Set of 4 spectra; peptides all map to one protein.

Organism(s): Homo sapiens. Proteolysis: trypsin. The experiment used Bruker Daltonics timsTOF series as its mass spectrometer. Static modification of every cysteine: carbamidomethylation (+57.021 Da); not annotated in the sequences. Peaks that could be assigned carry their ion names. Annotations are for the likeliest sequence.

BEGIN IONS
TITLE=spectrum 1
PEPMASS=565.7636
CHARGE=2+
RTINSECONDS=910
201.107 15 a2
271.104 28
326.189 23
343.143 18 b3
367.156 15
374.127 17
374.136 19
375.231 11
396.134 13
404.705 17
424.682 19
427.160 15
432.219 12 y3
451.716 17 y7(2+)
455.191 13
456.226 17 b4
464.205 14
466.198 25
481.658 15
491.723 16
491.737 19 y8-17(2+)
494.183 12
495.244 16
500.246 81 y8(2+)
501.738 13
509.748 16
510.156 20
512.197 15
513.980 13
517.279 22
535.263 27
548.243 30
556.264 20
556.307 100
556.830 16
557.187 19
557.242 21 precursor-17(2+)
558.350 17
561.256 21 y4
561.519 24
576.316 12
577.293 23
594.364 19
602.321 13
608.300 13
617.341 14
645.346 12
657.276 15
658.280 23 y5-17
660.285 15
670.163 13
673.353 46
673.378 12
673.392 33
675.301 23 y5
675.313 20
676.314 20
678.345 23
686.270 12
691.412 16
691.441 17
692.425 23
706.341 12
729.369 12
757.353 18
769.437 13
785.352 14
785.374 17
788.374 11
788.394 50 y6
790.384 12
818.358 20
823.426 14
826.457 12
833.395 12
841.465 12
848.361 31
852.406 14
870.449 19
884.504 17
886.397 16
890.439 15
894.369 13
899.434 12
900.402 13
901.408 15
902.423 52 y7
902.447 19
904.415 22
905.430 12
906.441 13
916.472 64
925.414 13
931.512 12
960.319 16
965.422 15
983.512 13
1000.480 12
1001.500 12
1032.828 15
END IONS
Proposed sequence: MPNLNEEQR
Confidence in the match: firm

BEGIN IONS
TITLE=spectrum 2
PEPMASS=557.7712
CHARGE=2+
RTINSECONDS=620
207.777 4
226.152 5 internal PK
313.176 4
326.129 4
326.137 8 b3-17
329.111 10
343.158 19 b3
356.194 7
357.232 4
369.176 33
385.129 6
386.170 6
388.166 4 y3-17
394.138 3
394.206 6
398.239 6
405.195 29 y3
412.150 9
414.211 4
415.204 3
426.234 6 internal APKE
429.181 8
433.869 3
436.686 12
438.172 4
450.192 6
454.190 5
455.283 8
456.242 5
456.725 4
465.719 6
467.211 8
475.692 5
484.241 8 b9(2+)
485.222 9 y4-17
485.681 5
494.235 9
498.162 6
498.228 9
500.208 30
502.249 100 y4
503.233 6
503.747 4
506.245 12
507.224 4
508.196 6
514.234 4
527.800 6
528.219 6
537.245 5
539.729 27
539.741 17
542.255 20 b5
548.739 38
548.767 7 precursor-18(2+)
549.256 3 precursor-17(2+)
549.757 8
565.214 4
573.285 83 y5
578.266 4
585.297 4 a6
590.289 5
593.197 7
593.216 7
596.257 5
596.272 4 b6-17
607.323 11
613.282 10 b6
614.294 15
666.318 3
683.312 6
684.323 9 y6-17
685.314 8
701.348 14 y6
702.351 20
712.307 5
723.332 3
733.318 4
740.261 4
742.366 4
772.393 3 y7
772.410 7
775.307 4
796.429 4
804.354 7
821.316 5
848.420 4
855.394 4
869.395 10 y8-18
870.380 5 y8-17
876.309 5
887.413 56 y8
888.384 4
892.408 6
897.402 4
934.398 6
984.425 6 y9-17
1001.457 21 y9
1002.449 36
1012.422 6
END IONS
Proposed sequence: LNDAQAPKEE
Confidence in the match: firm

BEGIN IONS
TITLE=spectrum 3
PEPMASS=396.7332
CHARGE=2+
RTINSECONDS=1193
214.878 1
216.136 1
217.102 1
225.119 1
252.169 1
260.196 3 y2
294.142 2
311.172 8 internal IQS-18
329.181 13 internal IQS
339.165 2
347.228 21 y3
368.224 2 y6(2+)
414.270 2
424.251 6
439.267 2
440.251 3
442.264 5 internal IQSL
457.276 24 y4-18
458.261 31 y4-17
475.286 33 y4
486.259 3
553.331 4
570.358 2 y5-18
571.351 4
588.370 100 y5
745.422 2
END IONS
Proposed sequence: GFIQSLK
Confidence in the match: firm

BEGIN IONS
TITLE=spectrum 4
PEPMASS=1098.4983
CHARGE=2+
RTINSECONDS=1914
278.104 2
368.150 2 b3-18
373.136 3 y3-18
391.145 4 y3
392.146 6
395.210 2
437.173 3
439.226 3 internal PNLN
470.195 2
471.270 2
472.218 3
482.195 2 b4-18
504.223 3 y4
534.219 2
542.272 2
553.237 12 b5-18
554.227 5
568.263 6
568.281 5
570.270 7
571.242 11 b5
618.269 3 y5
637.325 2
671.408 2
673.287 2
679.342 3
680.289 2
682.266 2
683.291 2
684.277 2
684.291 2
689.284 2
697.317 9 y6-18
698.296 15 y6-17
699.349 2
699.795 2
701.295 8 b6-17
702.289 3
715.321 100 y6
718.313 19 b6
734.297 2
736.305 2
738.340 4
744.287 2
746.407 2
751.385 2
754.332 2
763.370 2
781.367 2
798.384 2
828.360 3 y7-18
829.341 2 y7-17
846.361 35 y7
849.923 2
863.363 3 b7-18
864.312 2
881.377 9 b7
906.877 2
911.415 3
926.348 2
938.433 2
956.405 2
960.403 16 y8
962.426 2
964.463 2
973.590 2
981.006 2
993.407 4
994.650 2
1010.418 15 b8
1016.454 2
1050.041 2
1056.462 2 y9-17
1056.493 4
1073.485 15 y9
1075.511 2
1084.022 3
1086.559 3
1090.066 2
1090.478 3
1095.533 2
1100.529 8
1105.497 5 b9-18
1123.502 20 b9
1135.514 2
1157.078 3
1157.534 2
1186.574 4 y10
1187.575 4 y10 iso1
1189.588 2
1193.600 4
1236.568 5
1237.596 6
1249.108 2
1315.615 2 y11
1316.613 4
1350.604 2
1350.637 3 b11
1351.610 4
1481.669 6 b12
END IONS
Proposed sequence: EQQNAFYEILNMPNLNEE
Confidence in the match: firm

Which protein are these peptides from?
Immunoglobulin G-binding protein A (spa, P38507, Staphylococcus aureus).

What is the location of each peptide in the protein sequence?
GFIQSLK (63-69), MPNLNEEQR (114-122), EQQNAFYEILNMPNLNEE (161-178), LNDAQAPKEE (320-329).

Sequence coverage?
Of the 508 residues in the protein, the peptides cover 44, or 9%.